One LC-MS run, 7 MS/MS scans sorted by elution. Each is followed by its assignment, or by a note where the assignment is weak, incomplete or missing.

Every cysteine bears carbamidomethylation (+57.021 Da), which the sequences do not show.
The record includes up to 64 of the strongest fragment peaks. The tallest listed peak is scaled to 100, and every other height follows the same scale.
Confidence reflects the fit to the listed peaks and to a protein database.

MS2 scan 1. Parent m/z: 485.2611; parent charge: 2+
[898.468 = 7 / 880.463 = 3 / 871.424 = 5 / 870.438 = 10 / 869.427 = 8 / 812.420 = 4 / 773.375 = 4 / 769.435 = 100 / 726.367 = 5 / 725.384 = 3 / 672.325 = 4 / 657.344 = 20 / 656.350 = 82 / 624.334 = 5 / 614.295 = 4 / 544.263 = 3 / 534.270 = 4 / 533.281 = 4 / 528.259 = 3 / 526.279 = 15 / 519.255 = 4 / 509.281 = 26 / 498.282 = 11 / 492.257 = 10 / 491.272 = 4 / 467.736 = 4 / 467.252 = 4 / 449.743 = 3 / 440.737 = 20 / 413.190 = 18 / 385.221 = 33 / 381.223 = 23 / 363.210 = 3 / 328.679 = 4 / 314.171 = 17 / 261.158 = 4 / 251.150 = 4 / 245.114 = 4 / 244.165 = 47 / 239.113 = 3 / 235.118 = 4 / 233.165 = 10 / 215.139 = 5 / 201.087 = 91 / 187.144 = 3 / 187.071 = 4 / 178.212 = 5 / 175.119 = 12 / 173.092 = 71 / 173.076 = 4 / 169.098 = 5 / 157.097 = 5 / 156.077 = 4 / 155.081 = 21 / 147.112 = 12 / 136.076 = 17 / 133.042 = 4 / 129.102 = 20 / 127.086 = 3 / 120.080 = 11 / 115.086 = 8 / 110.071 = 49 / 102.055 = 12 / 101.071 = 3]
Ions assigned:
147.112: y1 +K
244.165: y2 +P
381.223: y3 +H
509.281: y4 +Q
656.350: y5 +F
328.679: y5²⁺
769.435: y6 +L
385.221: y6²⁺
898.468: y7 +E
449.743: y7²⁺
201.087: b2 +AE
314.171: b3 +L
129.102: y1-H2O
363.210: y3-H2O
491.272: y4-H2O
492.257: y4-NH3
880.463: y7-H2O
440.737: y7-H2O²⁺
173.092: a2
233.165: internal LF-CO
235.118: internal HP
261.158: internal LF
413.190: internal FQH
526.279: internal LFQH
101.071: imm Q
102.055: imm E
110.071: imm H
120.080: imm F
657.344: y5 M+1
Likeliest peptide: AELFQHPK
Confidence: 0.99
Mods: none
Bond coverage: 7 of 7

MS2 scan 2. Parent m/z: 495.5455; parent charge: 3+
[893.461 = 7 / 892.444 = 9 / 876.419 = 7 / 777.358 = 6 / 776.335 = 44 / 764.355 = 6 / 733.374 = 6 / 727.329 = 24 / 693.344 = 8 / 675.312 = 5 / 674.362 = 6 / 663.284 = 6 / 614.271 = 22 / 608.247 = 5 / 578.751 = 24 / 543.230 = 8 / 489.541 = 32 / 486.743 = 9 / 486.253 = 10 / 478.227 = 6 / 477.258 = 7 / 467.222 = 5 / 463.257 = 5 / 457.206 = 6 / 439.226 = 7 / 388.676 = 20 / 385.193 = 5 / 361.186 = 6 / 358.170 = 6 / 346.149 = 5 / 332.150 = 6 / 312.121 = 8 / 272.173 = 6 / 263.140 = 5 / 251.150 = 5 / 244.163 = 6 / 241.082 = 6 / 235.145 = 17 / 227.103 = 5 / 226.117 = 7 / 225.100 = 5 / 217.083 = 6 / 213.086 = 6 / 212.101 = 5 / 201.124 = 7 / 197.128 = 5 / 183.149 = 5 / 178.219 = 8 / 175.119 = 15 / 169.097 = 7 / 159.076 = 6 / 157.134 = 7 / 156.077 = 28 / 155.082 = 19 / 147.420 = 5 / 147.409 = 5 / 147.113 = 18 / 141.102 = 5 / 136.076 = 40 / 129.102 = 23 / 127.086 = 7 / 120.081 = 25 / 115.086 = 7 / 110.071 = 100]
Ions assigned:
608.247: y5
776.335: y7 +PA
388.676: y7²⁺
457.206: y8²⁺ +H
543.230: y10²⁺ +DG
578.751: y11²⁺ +A
614.271: y12²⁺ +A
241.082: b2-NH3
312.121: b3-NH3
346.149: b7-H2O²⁺
489.541: p-H2O³⁺
141.102: internal PA-CO
169.097: internal PA
225.100: internal SH
110.071: imm H
120.081: imm F
Likeliest peptide: QEAADGHPAMSSHF
Confidence: 0.90
Mods: none
Bond coverage: 6 of 13

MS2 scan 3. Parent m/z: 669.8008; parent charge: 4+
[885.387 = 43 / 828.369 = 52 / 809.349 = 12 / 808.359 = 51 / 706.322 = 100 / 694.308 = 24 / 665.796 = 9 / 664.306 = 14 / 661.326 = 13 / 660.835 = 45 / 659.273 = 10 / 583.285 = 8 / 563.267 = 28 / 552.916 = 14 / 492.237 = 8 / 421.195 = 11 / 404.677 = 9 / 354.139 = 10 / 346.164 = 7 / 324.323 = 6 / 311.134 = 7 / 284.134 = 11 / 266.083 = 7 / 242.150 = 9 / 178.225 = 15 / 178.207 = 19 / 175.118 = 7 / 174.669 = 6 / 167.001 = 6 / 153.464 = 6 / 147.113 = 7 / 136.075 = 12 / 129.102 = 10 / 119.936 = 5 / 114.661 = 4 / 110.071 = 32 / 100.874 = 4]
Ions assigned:
284.134: y3 +HGA
421.195: y4 +H
492.237: y5 +A
563.267: y6 +A
694.308: y7 +M
808.359: y8 +N
404.677: y8²⁺
354.139: b3 +SEH
659.273: b6 +YAA
706.322: b13²⁺
828.369: b15²⁺ +PM(ox)
885.387: b16²⁺ +N
242.150: internal QL
346.164: internal AHH
110.071: imm H
136.075: imm Y
809.349: y8 M+1
Likeliest peptide: SEHYAAPQLHGYGPM(ox)NVNMAAHHGA
Confidence: 0.90
Mods: oxidation on M15
Bond coverage: 11 of 24

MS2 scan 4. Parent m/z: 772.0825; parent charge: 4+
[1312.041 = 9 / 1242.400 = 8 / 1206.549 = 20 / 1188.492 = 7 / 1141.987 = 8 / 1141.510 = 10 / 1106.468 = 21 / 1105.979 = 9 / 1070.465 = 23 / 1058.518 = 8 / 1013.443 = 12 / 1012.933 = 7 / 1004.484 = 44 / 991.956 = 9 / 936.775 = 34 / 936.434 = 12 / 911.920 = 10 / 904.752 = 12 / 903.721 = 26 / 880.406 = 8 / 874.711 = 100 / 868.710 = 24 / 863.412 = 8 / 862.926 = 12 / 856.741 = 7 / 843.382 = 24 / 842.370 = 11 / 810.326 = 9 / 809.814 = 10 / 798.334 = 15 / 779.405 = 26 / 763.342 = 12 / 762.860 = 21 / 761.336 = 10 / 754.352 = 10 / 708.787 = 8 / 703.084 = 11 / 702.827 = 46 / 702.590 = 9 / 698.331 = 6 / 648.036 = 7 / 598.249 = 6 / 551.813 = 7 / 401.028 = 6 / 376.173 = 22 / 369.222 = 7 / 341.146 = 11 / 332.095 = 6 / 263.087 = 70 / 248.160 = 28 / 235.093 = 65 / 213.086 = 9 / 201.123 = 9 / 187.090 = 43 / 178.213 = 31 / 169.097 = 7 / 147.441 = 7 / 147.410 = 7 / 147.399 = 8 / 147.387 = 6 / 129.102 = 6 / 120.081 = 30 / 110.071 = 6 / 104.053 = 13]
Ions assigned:
248.160: y2 +TK
1004.484: y10
1206.549: y12 +SD
843.382: y17²⁺
911.920: y18²⁺ +H
1012.933: y20²⁺ +SD
1070.465: y21²⁺ +D
1105.979: y22²⁺ +A
1141.510: y23²⁺ +A
761.336: y23³⁺
842.370: y25³⁺ +DQ
874.711: y26³⁺ +P
903.721: y27³⁺ +S
263.087: b2 +MM
376.173: b3 +L
129.102: y1-H2O
235.093: a2
201.123: internal LS
213.086: internal PD
341.146: internal PDQ
598.249: internal PDQAAD
104.053: imm M
110.071: imm H
1013.443: y20²⁺ M+1
1106.468: y22²⁺ M+1
Likeliest peptide: MMLSPDQAADSDHPSSAHSDPESLGGTDTK picked at isotope +1
Confidence: 0.65
Other candidates: MMLSPDQ(deam)AADSDHPSSAHSDPESLGGTDTK, probability 0.20

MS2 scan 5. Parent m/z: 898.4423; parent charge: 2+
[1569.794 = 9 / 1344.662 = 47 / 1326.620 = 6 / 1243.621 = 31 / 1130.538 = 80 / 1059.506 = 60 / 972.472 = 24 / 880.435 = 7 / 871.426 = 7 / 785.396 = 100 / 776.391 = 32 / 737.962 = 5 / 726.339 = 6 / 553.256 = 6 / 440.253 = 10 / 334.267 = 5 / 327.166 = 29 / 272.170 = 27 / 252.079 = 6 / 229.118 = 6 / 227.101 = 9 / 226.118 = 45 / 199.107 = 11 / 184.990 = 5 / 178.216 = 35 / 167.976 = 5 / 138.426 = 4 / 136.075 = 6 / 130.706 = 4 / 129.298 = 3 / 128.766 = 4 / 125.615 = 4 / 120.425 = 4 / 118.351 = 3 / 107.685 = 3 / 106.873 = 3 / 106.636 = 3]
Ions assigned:
272.170: y2 +PR
871.426: y7
972.472: y8 +T
1059.506: y9 +S
1130.538: y10 +A
1243.621: y11 +L
1344.662: y12 +T
1569.794: y14 +PQ
785.396: y14²⁺
227.101: b2 +PE
553.256: b5 +PQT
776.391: y14-H2O²⁺
199.107: a2
226.118: internal PQ
229.118: internal EV
327.166: internal PQT
440.253: internal PQTL
Likeliest peptide: PEPQTLASTEQNEVPR
Confidence: 0.99
Mods: none
Bond coverage: 8 of 15

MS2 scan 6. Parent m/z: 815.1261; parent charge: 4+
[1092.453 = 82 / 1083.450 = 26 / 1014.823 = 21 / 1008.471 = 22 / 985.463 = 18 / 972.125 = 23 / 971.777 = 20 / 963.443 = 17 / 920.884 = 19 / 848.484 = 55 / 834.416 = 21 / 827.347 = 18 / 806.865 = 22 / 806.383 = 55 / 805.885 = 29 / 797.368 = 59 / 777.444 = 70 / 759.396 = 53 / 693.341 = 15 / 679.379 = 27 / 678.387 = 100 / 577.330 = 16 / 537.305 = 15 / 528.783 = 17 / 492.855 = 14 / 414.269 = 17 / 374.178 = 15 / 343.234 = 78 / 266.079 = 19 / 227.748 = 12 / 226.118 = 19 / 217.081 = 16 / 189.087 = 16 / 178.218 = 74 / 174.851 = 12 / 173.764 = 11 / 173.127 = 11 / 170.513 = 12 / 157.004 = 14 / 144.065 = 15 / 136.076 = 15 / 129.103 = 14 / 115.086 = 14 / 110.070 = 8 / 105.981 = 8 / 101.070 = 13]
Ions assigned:
343.234: y3 +PVK
414.269: y4 +A
577.330: y5 +Y
678.387: y6 +T
777.444: y7 +V
848.484: y8 +A
537.305: y10²⁺ +PQ
217.081: b2 +DT
1092.453: b19²⁺
827.347: b22³⁺ +PQA
129.103: y1-H2O
528.783: y10-NH3²⁺
1083.450: b19-H2O²⁺
189.087: a2
226.118: internal PQ
101.070: imm Q
110.070: imm H
136.076: imm Y
679.379: y6 M+1
Likeliest peptide: DTQSEDRVELDSQSPHDEDPQAVTYAPVK picked at isotope +1
Confidence: 0.85
Mods: none
Bond coverage: 8 of 28

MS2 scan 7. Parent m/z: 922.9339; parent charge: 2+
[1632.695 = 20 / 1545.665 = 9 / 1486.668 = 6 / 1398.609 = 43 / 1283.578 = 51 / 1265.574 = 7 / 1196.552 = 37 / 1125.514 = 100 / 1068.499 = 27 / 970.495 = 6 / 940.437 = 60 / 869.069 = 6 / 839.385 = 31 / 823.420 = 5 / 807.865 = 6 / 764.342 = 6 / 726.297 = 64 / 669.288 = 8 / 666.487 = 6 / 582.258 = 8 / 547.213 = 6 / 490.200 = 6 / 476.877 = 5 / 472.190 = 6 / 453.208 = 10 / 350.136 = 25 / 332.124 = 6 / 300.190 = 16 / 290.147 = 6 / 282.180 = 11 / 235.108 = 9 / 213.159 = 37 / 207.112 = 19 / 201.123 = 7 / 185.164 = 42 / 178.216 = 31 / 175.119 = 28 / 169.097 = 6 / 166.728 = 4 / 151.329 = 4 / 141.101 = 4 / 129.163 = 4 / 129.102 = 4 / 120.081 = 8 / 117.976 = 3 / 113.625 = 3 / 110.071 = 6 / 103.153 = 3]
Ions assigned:
175.119: y1 +R
290.147: y2 +D
453.208: y3 +Y
582.258: y4 +E
669.288: y5 +S
726.297: y6 +G
839.385: y7 +L
940.437: y8 +T
1068.499: y9 +Q
1125.514: y10 +G
1196.552: y11 +A
1283.578: y12 +S
1398.609: y13 +D
1545.665: y14 +F
1632.695: y15 +S
213.159: b2 +VL
300.190: b3 +S
1265.574: y12-H2O
764.342: y14-H2O²⁺
807.865: y15-H2O²⁺
282.180: b3-H2O
185.164: a2
201.123: internal LS
207.112: internal SF-CO
235.108: internal SF
332.124: internal SFD-H2O
350.136: internal SFD
120.081: imm F
Likeliest peptide: VLSFDSAGQTLGSEYDR
Confidence: 0.99
Mods: none
Bond coverage: 15 of 16

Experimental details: Synthetic tryptic peptides representing human proteins were made in pools of about 1,000 peptides and measured by LC-MS/MS. Runs differ by peptide pool and by fragmentation method (HCD, CID, ETD, EThCD), to build a spectral library for deep-learning spectrum prediction. The sample: run type: standard; material: synthetic tryptic peptide pool. Instrument and fragmentation method: Orbitrap Fusion ETD, HCD. Material: synthetic peptides.